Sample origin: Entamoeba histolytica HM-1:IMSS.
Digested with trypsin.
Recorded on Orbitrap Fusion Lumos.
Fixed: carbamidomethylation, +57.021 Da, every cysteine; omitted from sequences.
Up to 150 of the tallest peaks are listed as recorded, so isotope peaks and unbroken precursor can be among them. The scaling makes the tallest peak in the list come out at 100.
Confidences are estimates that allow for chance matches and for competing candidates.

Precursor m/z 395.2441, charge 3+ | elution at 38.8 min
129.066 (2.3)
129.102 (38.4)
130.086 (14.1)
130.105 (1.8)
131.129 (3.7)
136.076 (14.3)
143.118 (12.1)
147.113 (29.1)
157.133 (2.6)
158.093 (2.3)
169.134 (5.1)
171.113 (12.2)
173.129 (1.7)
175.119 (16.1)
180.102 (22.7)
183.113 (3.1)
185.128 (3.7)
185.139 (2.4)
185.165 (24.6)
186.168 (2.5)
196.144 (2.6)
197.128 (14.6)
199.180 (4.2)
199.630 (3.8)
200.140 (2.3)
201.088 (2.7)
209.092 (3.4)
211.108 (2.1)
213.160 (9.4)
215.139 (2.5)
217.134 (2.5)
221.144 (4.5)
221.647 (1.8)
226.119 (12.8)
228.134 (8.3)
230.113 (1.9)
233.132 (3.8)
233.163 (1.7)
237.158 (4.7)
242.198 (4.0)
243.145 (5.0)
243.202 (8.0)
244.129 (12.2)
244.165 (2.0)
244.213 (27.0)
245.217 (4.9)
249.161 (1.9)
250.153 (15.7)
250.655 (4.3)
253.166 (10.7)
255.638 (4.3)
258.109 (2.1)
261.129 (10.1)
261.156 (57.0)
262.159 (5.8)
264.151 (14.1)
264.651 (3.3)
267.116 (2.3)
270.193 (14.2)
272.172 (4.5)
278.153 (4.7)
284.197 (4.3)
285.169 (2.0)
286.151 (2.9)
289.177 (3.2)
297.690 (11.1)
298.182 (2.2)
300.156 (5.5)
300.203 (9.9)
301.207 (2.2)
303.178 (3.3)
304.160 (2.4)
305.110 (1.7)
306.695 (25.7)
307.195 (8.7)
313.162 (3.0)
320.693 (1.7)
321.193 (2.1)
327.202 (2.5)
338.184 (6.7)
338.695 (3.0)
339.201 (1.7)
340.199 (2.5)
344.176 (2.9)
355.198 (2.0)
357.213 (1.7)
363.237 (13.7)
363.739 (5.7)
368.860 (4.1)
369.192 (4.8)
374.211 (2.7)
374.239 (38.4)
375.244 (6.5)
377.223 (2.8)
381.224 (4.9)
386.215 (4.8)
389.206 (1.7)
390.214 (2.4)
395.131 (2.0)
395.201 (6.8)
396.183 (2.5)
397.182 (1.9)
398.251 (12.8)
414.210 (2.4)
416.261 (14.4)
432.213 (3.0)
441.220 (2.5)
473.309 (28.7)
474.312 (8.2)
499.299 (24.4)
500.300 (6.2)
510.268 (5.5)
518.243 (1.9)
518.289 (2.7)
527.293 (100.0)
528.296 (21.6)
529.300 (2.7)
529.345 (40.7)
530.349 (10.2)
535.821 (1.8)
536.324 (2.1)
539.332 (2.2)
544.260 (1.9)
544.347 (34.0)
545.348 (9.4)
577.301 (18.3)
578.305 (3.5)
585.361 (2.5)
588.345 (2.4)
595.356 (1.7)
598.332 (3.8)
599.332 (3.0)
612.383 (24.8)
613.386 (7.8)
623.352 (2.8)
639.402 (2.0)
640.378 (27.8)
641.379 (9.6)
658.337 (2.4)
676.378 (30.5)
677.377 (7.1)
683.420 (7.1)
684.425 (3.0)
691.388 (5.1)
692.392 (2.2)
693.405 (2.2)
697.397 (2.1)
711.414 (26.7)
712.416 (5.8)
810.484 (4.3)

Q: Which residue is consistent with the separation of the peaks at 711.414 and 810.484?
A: The spacing of 99.070 matches valine (V), whose residue mass is 99.068.

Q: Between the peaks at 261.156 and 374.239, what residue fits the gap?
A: A gap of 113.083 fits leucine or isoleucine (L/I), residue mass 113.084.

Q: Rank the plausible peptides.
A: IRQELAVINK
Match confidence: 0.99

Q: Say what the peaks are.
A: 147.113 [y1], 261.156 [y2], 374.239 [y3], 473.309 [y4], 237.158 [y4++], 544.347 [y5], 535.821 [y9++], 270.193 [b2], 398.251 [b3], 199.630 [b3++], 527.293 [b4], 264.151 [b4++], 640.378 [b5], 320.693 [b5++], 711.414 [b6], 810.484 [b7], 129.102 [y1-H2O], 130.086 [y1-NH3], 243.145 [y2-H2O], 244.129 [y2-NH3], 357.213 [y3-NH3], 253.166 [b2-NH3], 381.224 [b3-NH3], 510.268 [b4-NH3], 255.638 [b4-NH3++], 623.352 [b5-NH3], 693.405 [b6-H2O], 242.198 [a2], 499.299 [a4], 612.383 [a5], 683.420 [a6], 143.118 [internal-AV-CO], 157.133 [internal-LA-CO], 171.113 [internal-AV], 185.128 [internal-LA], 185.165 [internal-VI-CO], 200.140 [internal-IN-CO], 213.160 [internal-VI], 228.134 [internal-IN], 230.113 [internal-QE-CO], 258.109 [internal-QE], 284.197 [internal-LAV], 285.169 [internal-RQ], 327.202 [internal-VIN], 414.210 [internal-RQE], 130.105 [y1-H2O isotope], 186.168 [internal-VI-CO isotope], 262.159 [y2 isotope], 264.651 [b4++ isotope], 375.244 [y3 isotope], 474.312 [y4 isotope], 500.300 [a4 isotope], 528.296 [b4 isotope], 529.300 [b4 2nd isotope], 536.324 [y9++ isotope], 545.348 [y5 isotope], 613.386 [a5 isotope], 641.379 [b5 isotope], 684.425 [a6 isotope], 712.416 [b6 isotope]

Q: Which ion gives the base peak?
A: m/z: 527.293 | Ion: b4 | Description: the first 4 residues (IRQE), charge 1+

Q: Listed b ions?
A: b2, b3, b4, b5, b6 and b7.

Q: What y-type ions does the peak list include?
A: y1, y2, y3, y4, y5 and y9.

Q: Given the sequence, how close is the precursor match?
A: With a calculated m/z of 395.2434, the error comes to +1.7 ppm.